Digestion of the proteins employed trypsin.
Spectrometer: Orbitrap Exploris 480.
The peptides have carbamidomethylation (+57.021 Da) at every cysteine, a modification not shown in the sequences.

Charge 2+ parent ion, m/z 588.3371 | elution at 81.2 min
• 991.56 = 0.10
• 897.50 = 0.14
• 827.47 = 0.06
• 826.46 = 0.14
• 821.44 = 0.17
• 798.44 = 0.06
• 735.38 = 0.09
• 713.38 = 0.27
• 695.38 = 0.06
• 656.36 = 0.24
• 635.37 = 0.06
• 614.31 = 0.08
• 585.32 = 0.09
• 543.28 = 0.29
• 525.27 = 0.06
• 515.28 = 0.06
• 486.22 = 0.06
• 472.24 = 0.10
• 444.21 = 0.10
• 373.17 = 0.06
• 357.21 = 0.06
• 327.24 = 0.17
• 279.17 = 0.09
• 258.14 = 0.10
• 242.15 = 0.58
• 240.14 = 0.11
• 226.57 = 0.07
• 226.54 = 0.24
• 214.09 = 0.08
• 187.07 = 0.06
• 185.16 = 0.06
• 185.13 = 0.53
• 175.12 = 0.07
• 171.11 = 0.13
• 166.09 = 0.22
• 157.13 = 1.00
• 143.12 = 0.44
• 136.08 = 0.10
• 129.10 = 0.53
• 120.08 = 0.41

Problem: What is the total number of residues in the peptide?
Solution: It contains 11 residues.

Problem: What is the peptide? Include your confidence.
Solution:
  ALGIADEKVLF	99%

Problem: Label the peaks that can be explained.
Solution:
120.08	imm(F)
143.12	int LG-CO
157.13	a2
166.09	y1
171.11	int LG
185.13	b2
187.07	int AD
240.14	int EK-H2O
242.15	b3
258.14	int EK
279.17	y2
357.21	int EKV
373.17	int DEK
444.21	int ADEK
472.24	int DEKV
635.37	y5
798.44	b8
821.44	y7
897.50	b9

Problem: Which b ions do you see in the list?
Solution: b2, b3, b8 and b9.

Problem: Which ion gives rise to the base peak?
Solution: Ion a2 is the peak at m/z 157.13: the first 2 residues (AL), charge 1+, minus CO.